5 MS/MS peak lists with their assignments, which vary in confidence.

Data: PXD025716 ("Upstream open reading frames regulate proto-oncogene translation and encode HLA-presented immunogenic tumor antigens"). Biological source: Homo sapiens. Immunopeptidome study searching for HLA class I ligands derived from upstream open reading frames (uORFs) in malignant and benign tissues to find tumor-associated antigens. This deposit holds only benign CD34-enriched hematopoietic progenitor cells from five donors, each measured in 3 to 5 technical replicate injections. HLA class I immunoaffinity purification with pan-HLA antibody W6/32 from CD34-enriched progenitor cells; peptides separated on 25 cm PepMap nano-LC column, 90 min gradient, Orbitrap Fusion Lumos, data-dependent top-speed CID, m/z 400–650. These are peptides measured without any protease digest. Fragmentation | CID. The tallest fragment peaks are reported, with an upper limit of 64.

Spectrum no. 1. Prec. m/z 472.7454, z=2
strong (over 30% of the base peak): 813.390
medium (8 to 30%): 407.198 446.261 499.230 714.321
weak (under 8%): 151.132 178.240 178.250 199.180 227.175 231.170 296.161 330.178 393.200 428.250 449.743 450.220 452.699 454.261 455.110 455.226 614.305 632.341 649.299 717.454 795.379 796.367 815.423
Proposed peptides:
  APGSWSQVL, 0.99
Calculated mass: 943.4763 Da
Precursor error: -0.1 ppm
Protein's organism: Homo sapiens
Interpreted peaks: y(2) = 231.170, y(4) = 446.261, y(5) = 632.341, b(5) = 499.230, b(7) = 714.321, b(8) = 813.390, y(4)-H2O = 428.250, b(8)-H2O = 795.379, b(8)-NH3 = 796.367

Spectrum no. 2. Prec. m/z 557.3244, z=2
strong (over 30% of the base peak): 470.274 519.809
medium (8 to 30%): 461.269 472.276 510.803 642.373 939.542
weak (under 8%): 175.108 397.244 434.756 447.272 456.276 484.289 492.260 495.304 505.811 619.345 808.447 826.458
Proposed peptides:
  APRAVFPSIVG, 0.99
Calculated mass: 1112.6342 Da
Precursor error: +0.0 ppm
Interpreted peaks: y(2) = 175.108, y(5) = 472.276, y(6) = 619.345, b(5) = 495.304, b(6) = 642.373, b(8) = 826.458, b(9) = 939.542, b(9)++ = 470.274, b(10)++ = 519.809, b(8)-H2O = 808.447, b(9)-H2O++ = 461.269, b(10)-H2O++ = 510.803, int PSIV = 397.244

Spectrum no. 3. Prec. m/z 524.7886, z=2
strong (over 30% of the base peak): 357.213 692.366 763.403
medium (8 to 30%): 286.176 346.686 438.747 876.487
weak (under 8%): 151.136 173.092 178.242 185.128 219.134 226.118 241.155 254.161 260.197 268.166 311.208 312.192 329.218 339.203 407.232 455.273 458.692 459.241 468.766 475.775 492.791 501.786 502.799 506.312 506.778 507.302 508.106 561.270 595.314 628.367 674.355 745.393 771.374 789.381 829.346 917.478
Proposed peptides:
  TALAPSTM(ox)KI, 0.99
Calculated mass: 1047.5634 Da
Precursor error: -0.7 ppm
Interpreted peaks: y(2) = 260.197, y(3) = 407.232, y(5) = 595.314, y(6) = 692.366, y(6)++ = 346.686, y(7) = 763.403, y(8) = 876.487, y(8)++ = 438.747, b(2) = 173.092, b(3) = 286.176, b(4) = 357.213, b(8) = 789.381, b(9) = 917.478, b(9)++ = 459.241, y(6)-CH4SO = 628.367, y(6)-H2O = 674.355, y(7)-H2O = 745.393, b(3)-H2O = 268.166, b(4)-H2O = 339.203, b(8)-H2O = 771.374, a(4) = 329.218, parent-CH4SO++ = 492.791, int AL = 185.128, int PSTM(ox)K = 561.270

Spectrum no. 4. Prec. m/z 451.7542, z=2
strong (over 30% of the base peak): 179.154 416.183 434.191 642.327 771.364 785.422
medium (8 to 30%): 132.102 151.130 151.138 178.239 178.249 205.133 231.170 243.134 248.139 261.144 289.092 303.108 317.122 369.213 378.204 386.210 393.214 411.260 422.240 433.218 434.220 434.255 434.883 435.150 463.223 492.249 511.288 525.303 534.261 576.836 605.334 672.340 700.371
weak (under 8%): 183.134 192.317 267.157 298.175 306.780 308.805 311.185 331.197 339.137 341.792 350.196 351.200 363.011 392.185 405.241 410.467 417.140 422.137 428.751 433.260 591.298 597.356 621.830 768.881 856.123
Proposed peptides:
  PSILGGM(ox)IV, 0.90
Calculated mass: 901.4943 Da
Precursor error: -0.5 ppm
Protein's organism: Homo sapiens
Interpreted peaks: y(2) = 231.170, y(3) = 378.204, y(5) = 492.249, y(6) = 605.334, b(3) = 298.175, b(4) = 411.260, b(6) = 525.303, b(7) = 672.340, b(8) = 785.422
Likely interfering peptide: SPALAAMEL (2+), giving y(1) = 132.102, y(2) = 261.144, b(4) = 369.213, y(3) = 392.185, y(4) = 463.223, b(6) = 511.288, y(5) = 534.261, b(7) = 642.327

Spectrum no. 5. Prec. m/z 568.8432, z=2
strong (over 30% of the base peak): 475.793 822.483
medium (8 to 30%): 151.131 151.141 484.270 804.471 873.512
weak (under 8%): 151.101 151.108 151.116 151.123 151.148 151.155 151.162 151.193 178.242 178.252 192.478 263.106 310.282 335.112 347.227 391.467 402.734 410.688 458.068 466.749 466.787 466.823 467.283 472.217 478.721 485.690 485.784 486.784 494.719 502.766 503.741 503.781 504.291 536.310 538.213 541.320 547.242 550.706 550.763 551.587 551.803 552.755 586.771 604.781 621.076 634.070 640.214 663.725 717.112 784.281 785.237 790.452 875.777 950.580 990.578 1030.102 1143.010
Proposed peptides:
  SVKPGAHLTVK, 0.45
  other, 0.55
Interpreted peaks: y(3) = 347.227, y(8) = 822.483, y(9) = 950.580, y(9)++ = 475.793, b(8) = 790.452, b(10) = 990.578, y(8)-H2O = 804.471, y(8)-H2O++ = 402.734, y(9)-H2O++ = 466.787, y(9)-NH3++ = 467.283, b(10)-H2O++ = 486.784